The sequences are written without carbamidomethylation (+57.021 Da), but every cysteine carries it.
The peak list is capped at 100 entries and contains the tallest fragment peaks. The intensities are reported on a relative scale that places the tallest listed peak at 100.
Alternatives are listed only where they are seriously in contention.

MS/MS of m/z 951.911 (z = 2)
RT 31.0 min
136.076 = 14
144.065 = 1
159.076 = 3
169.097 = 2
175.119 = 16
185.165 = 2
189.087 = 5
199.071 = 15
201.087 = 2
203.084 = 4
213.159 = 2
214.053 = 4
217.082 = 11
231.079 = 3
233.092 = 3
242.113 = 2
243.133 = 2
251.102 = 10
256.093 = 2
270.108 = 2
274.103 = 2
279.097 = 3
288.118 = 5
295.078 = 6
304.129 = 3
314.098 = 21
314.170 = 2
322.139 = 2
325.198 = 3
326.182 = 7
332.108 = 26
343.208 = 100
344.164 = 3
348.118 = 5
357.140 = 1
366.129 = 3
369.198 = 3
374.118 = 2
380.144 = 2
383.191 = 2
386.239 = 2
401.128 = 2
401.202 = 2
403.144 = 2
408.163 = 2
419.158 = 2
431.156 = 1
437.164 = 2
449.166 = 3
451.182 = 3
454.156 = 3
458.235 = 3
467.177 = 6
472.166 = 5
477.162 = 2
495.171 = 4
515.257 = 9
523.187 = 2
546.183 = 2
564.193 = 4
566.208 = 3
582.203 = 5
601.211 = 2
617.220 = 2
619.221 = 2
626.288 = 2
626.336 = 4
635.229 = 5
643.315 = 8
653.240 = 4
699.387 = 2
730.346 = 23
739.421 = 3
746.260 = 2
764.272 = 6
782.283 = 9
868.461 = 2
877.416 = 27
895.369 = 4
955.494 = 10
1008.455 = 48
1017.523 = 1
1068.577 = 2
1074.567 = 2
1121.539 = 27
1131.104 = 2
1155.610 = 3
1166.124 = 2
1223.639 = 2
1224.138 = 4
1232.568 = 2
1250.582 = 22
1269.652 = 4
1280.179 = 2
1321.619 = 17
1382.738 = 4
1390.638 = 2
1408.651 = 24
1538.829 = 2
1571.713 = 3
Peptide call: DTDYSAEIMFSQGDPAR
Match confidence: 99%
Next best: nothing close
Mods: none; Formula: C80H119N21O31S; Calculated mass: 1901.8102 Da; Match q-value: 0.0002; Protein's organism: Coprothermobacter proteolyticus; Observed mass: 1901.807 Da
Annotation: 343.21 y3; 1008.46 y9; 1121.54 y10; 877.42 y8; 332.11 b3; 1408.65 y13; 730.35 y7; 1250.58 y11; 314.10 b3-H2O; 1321.62 y12; 175.12 y1; 199.07 b2-H2O; 136.08 imm. Y; 217.08 b2; 251.10 YS internal; 782.28 b7; 515.26 y5; 643.32 y6; 326.18 y3-NH3; 764.27 b7-H2O; 467.18 a4; 288.12 SAE internal; 635.23 b6-H2O; 582.20 b5; 348.12 DYS-H2O internal; 189.09 a2; 653.24 b6; 564.19 b5-H2O; 495.17 b4; 895.37 b8; 279.10 DY internal; 458.24 y4; 366.13 DYS internal; 159.08 SA internal; 451.18 YSAE internal; 1571.71 y14; 304.13 YSA-H2O internal; 325.20 y3-H2O; 233.09 YS-H2O internal; 401.20 SAEI internal; 1232.57 y11-H2O; 380.14 TDY internal; 314.17 AEI internal; 201.09 AE internal; 270.11 GDP internal; 1390.64 y13-H2O; 626.29 y6-NH3; 169.10 PA internal; 437.16 DYSA internal; 477.16 b4-H2O; 322.14 YSA internal; 243.13 EI internal

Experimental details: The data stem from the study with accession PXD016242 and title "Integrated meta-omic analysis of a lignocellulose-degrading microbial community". Experimental condition: organism: SEM1b microbial consortium (Ruminiclostridium thermocellum, Coprothermobacter proteolyticus, Methanothermobacter thermautotrophicus and others); material: cells from culture; medium: spruce cellulose medium; time: 18 h. Proteins were cut into peptides with trypsin. Data were collected with HCD fragmentation on Q Exactive.